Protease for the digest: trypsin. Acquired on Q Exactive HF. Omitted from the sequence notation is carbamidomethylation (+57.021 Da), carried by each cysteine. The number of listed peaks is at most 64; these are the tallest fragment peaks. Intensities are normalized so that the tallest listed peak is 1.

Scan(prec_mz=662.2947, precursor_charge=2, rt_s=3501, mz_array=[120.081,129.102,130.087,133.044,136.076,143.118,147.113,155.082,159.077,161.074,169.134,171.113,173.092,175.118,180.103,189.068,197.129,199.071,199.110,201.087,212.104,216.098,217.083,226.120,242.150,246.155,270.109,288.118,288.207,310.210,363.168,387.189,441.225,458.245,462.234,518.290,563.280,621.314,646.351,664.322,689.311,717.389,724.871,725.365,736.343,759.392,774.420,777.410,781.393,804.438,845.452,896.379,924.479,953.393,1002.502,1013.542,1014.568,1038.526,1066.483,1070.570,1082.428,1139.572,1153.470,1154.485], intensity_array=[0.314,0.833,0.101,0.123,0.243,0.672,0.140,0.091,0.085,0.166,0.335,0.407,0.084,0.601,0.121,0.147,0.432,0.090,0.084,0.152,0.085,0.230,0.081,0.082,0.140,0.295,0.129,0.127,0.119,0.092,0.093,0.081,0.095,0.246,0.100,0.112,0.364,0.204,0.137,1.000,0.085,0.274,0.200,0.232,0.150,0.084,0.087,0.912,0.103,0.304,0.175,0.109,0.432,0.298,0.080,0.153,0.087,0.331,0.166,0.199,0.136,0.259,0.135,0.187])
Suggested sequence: GIAEGCDYPWR
Conf.: 99%
Could also be: n/a
Chemical formula: C58H82N16O18S
Share of listed intensity explained: 25%
Order taken from the database: G1-I2, P9-W10
Identified fragments:
m/z 133.044: imm. C(cam)
m/z 136.076: imm. Y
m/z 143.118: a2
m/z 171.113: b2
m/z 175.118: y1
m/z 242.150: b3
m/z 441.225: y3-NH3
m/z 458.245: y3
m/z 621.314: y4
m/z 736.343: y5
m/z 896.379: y6
m/z 953.393: y7
m/z 1082.428: y8
m/z 1153.470: y9